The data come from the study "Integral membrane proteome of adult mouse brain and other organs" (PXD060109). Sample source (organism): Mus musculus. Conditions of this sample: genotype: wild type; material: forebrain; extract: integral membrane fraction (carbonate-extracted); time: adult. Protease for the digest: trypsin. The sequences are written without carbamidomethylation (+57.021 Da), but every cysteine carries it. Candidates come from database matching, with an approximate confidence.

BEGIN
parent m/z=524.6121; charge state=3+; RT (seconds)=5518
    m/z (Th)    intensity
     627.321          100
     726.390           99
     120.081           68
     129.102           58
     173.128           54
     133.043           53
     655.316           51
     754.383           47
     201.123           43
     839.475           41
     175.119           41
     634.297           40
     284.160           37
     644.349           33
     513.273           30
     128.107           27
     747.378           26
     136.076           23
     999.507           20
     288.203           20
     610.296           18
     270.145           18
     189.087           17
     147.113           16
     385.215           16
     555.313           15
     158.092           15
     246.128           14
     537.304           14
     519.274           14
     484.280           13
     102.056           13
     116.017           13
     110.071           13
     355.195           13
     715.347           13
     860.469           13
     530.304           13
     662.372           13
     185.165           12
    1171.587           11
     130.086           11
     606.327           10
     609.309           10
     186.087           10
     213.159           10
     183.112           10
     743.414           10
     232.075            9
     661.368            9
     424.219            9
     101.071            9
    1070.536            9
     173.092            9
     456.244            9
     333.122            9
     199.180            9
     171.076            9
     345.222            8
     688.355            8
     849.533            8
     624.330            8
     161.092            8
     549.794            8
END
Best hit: no peptide assigned
Observed mass: 1570.814 Da